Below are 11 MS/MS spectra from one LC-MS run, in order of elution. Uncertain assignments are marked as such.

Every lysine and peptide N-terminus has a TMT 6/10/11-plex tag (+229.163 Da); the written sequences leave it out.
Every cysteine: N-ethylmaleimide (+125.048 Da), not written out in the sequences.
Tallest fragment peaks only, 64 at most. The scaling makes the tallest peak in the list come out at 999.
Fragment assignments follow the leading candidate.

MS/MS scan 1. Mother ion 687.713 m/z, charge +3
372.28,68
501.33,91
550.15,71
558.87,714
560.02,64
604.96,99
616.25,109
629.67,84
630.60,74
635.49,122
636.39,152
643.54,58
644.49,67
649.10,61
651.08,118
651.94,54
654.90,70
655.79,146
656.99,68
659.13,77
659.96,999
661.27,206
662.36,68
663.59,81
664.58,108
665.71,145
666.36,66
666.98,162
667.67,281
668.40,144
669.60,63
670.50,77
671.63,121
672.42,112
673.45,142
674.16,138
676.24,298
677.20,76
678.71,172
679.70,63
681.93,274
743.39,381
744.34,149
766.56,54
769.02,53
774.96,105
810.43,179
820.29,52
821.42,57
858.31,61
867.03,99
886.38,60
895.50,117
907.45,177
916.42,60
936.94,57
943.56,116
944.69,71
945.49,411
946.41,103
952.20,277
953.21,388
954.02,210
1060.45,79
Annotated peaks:
644.49 → y_6
945.49 → y_9 +SDV
1060.45 → y_10 +D
501.33 → b_4²⁺
558.87 → b_5²⁺ +D
774.96 → b_9²⁺
810.43 → b_10²⁺ +A
867.03 → b_11²⁺ +L
895.50 → b_12²⁺ +G
659.96 → y_12²⁺ or b_7²⁺
743.39 → y_7 or b_2
681.93 → precursor-H2O³⁺
946.41 → y_9 iso1
Sequence: KREEDSDVMALGPR [near certain, 99%]
Formula: C81[13C]8H151N23[15N]2O28S
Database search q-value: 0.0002

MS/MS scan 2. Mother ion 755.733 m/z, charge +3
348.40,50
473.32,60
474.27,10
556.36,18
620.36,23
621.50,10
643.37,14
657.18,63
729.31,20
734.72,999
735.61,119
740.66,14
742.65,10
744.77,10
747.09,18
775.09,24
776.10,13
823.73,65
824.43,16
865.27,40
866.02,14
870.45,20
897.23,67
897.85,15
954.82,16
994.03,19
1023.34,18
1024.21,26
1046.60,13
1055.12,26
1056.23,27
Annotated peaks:
348.40 → y_3²⁺ +YKR
775.09 → y_12²⁺
823.73 → y_13²⁺ +P
897.23 → y_14²⁺ +M[Oxidation]
473.32 → b_2 +QD
620.36 → b_3 +M[Oxidation]
474.27 → b_2 iso1
621.50 → b_3 iso1
Sequence: QDM[Oxidation]PPPGGYGPIDYKR [very likely, 90%]
Formula: C96[13C]8H159N23[15N]2O29S
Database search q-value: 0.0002

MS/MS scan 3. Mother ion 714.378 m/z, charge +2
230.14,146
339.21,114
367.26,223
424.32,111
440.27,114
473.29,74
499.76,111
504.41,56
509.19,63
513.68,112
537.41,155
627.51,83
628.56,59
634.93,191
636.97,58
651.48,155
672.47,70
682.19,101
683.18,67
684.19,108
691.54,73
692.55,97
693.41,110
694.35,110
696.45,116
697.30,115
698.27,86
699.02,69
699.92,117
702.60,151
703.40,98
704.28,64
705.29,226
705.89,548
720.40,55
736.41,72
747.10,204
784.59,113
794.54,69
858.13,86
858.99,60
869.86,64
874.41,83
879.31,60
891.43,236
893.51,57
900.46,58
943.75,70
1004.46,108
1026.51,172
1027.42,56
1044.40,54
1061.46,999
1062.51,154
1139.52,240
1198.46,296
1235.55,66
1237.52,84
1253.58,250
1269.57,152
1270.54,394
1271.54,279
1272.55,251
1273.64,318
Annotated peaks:
891.43 → y_6
1004.46 → y_7 +I
1061.46 → y_8 +G
367.26 → b_1 +H
424.32 → b_2 +G
537.41 → b_3 +I
651.48 → b_4 +N
879.31 → b_5 +C
440.27 → b_5²⁺
1026.51 → b_6 +F
1139.52 → b_7 +I
1253.58 → b_8 +N
627.51 → b_8²⁺
874.41 → y_6-NH3
1044.40 → y_8-NH3
1235.55 → b_8-H2O
339.21 → a_1
509.19 → a_3
705.29 → precursor-H2O²⁺
1027.42 → b_6 iso1
1062.51 → y_8 iso1
Sequence: HGINCFINR [near certain, 99%]
Formula: C60[13C]4H99N18[15N]O16S
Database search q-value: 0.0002

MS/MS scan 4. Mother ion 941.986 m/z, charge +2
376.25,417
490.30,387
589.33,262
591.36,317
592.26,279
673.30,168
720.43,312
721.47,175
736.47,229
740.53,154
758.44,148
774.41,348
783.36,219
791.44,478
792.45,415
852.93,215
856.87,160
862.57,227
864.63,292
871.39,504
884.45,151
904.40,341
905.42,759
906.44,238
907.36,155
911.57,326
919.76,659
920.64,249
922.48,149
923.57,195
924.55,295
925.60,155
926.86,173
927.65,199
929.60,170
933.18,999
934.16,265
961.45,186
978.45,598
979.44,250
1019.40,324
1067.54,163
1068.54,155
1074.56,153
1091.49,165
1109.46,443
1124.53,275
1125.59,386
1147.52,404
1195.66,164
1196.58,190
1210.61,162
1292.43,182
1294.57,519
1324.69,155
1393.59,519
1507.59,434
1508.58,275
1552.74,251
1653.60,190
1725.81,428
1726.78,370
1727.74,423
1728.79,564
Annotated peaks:
376.25 → y_1 +K
490.30 → y_2 +N
589.33 → y_3 +V
736.47 → y_4 +F
864.63 → y_5 +Q
978.45 → y_6 +N
1109.46 → y_7 +M
1210.61 → y_8 +T
1324.69 → y_9 +N
1552.74 → y_10 +C
673.30 → b_3 +TCN
774.41 → b_4 +T
905.42 → b_5 +M
1019.40 → b_6 +N
1147.52 → b_7 +Q
1294.57 → b_8 +F
1393.59 → b_9 +V
1507.59 → b_10 +N
961.45 → y_6-NH3
933.18 → precursor-H2O²⁺
906.44 → b_5 iso1
979.44 → y_6 iso1
1508.58 → b_10 iso1
Sequence: TCNTMNQFVNK [near certain, 99%]
Formula: C75[13C]8H133N19[15N]2O24S2
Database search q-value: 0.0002

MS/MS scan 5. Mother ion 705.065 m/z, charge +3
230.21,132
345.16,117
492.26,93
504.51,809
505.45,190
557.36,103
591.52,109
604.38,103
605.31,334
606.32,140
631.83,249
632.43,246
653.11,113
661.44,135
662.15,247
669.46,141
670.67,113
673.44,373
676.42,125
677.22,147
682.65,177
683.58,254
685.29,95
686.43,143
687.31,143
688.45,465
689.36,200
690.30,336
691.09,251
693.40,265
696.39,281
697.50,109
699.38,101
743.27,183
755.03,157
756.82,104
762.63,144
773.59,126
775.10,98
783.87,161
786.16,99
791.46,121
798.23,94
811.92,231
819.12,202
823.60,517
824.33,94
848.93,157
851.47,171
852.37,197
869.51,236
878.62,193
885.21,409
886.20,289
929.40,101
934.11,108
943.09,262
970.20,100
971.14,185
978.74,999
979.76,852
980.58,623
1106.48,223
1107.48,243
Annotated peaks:
591.52 → y_3 +TNK
688.45 → y_4 +P
851.47 → y_5 +Y
504.51 → y_6²⁺ +R
662.15 → y_9²⁺ +ISD
755.03 → y_11²⁺ +VS
885.21 → y_13²⁺ +FL
345.16 → b_1 +D
492.26 → b_2 +F
791.46 → b_5 +LVS
1106.48 → b_8 +ISD
631.83 → b_9²⁺ +R
869.51 → b_13²⁺
686.43 → b_4-H2O
605.31 → b_3 or y_8²⁺
689.36 → y_4 iso1
Sequence: DFLVSISDRYPTNK [near certain, 99%]
Formula: C90[13C]8H155N21[15N]2O28
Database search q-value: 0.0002

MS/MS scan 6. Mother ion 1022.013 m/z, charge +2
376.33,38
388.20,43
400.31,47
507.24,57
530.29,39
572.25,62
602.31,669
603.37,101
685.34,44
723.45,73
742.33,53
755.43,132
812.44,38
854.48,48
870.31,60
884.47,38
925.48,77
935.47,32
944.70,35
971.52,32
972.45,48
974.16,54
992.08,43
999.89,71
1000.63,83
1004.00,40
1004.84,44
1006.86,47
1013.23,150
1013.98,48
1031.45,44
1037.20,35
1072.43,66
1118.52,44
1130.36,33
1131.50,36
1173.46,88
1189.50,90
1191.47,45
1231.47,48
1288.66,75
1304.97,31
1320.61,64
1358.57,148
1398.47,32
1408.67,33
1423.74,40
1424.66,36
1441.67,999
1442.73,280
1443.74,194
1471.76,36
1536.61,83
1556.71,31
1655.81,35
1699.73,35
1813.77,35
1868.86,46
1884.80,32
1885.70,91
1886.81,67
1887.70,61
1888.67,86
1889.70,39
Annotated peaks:
376.33 → y_1 +K
507.24 → y_2 +M
723.45 → y_4 +SE
854.48 → y_5 +M
925.48 → y_6 +A
1072.43 → y_7 +F
1173.46 → y_8 +T
1358.57 → y_10 +GQ
1471.76 → y_11 +I
1699.73 → y_12 +C
572.25 → b_2 +NC
685.34 → b_3 +I
742.33 → b_4 +G
870.31 → b_5 +Q
971.52 → b_6 +T
1118.52 → b_7 +F
1189.50 → b_8 +A
1320.61 → b_9 +M
1536.61 → b_11 +SE
1013.23 → precursor-H2O²⁺
Sequence: NCIGQTFAMSEMK [near certain, 99%]
Formula: C82[13C]8H145N19[15N]2O26S3
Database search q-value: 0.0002

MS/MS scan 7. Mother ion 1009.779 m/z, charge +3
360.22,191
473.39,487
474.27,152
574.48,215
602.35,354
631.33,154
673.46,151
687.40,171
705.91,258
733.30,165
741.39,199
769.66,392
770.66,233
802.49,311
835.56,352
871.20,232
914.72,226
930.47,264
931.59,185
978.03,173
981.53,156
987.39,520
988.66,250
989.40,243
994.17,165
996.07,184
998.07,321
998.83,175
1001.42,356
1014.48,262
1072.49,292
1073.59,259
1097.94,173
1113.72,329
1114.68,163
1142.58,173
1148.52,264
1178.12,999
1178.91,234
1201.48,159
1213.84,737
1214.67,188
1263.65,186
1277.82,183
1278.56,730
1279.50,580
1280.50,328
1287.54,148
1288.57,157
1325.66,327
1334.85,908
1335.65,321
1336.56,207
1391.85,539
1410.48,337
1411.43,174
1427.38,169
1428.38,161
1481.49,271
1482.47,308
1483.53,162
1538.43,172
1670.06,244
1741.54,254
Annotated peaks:
360.22 → y_3 +NAR
473.39 → y_4 +L
602.35 → y_5 +E
673.46 → y_6 +A
802.49 → y_7 +E
930.47 → y_8 +Q
1001.42 → y_9 +A
1072.49 → y_10 +A
1287.54 → y_12 +SQ
1148.52 → b_8
1410.48 → b_10 +MM
705.91 → b_10²⁺
1481.49 → b_11 +A
741.39 → b_11²⁺
1538.43 → b_12 +G
835.56 → b_13²⁺ +M
871.20 → b_14²⁺ +A
914.72 → b_15²⁺ +S
1113.72 → b_19²⁺
1178.12 → b_20²⁺ +E
1213.84 → b_21²⁺ +A
1334.85 → b_23²⁺ +EL
1391.85 → b_24²⁺ +N
1427.38 → b_25²⁺ +A
1325.66 → b_23-H2O²⁺
989.40 → a_7
1277.82 → y_24²⁺ or b_22²⁺
474.27 → y_4 iso1
931.59 → y_8 iso1
1411.43 → b_10 iso1
1482.47 → b_11 iso1
Sequence: QDDADQDMMMAGMASQAAQEAELNAR [near certain, 99%]
Formula: C116[13C]4H196N35[15N]O47S4
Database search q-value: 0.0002

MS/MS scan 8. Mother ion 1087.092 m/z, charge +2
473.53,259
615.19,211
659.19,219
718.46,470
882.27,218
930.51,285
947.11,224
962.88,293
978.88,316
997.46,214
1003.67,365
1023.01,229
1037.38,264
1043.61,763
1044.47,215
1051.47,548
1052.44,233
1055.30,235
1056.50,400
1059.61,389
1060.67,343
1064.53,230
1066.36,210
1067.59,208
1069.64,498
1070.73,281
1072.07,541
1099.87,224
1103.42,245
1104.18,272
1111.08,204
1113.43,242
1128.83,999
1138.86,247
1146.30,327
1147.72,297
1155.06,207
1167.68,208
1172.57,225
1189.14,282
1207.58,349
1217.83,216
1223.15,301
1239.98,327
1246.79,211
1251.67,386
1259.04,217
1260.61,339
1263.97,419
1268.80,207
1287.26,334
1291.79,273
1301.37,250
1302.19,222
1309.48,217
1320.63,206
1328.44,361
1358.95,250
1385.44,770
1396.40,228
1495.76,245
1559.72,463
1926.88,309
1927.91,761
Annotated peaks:
1172.57 → y_8
1559.72 → y_11 +SNW
1328.44 → b_9
1385.44 → b_10 +G
Sequence: GLVDSNWCVGAVLEK [toss-up, 60%]

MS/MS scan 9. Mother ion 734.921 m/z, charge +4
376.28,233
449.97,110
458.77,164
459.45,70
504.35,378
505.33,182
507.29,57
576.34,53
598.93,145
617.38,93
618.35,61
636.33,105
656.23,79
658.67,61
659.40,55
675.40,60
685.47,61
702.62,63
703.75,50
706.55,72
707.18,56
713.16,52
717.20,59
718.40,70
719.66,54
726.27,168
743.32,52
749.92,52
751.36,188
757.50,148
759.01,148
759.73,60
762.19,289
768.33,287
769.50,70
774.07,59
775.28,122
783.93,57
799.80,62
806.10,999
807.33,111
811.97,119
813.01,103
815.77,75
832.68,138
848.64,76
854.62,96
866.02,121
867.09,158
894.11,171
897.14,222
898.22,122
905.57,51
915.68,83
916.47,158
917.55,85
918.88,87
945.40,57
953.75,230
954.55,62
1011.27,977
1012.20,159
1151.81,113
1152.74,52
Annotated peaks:
376.28 → y_1 +K
504.35 → y_2 +Q
617.38 → y_3 +L
718.40 → y_4 +T
916.47 → y_6 +PT
458.77 → y_6²⁺
702.62 → b_12²⁺
897.14 → b_15²⁺ +LFE
953.75 → b_16²⁺ +L
1011.27 → b_17²⁺ +D
1151.81 → b_20-H2O²⁺
832.68 → b_14²⁺ or y_21³⁺
917.55 → y_6 iso1
Sequence: LVAVPHGNDIASLFELDPTTLQK [near certain, 99%]
Formula: C128[13C]8H220N30[15N]2O39
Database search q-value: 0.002

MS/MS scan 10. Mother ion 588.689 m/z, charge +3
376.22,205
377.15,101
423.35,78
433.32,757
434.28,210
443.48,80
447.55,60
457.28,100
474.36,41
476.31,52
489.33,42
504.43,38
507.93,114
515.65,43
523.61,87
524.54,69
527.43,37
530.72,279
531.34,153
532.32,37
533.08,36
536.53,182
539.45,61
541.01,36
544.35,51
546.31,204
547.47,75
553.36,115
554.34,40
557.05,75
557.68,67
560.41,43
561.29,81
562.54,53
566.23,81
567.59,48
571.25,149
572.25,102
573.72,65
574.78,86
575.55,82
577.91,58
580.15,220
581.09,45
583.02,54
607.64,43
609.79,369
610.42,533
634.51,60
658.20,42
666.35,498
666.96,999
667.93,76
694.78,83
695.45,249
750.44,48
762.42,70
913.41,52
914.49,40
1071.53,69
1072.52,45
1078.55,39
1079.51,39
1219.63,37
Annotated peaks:
376.22 → y_1 +K
433.32 → y_2 +G
546.31 → y_3 +L
750.44 → y_5 +GF
443.48 → b_7²⁺
507.93 → b_8²⁺ +E
1071.53 → b_9 +G
536.53 → b_9²⁺
609.79 → b_10²⁺ +F
666.35 → b_11²⁺ +L
694.78 → b_12²⁺ +G
434.28 → y_2 iso1
547.47 → y_3 iso1
1072.52 → b_9 iso1
Sequence: LALMGGLEGFLGK [near certain, 99%]
Formula: C76[13C]8H140N16[15N]2O20S
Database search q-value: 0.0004

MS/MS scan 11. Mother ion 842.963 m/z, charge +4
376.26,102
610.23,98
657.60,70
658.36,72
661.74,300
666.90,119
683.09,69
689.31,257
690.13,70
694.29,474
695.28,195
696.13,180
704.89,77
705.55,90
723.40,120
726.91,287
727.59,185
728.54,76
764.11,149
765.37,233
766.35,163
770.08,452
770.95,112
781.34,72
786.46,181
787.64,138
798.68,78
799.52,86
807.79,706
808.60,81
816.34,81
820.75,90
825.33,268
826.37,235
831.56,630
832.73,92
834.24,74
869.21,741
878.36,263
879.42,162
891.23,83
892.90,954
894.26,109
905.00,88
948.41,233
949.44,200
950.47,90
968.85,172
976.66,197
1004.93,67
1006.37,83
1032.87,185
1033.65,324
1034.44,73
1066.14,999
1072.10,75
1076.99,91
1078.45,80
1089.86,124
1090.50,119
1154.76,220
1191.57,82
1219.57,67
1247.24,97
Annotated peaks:
694.29 → y_4
765.37 → y_5 +A
878.36 → y_6 +I
1191.57 → y_9 +ELA
661.74 → b_9²⁺
704.89 → b_10²⁺ +S
891.23 → b_13²⁺ +GSC
1004.93 → b_16²⁺ +LGG
1089.86 → b_18²⁺ +GL
1072.10 → y_19-H2O²⁺
695.28 → y_4 iso1
879.42 → y_6 iso1
Sequence: SPKPVVAAISGSCLGGGLELAIACQYR [very likely, 90%]
Formula: C144[13C]8H248N36[15N]2O43S2
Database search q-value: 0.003

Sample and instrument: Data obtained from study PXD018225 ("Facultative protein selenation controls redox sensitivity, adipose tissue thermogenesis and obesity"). Sample origin: Mus musculus. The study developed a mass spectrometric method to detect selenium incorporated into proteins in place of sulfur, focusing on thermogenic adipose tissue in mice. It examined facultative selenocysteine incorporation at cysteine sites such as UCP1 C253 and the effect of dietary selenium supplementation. Proteolysis: trypsin. The spectra come from LTQ Orbitrap Velos, and fragmentation was by CID. Fragment masses are of low resolution, good to about 0.5 m/z.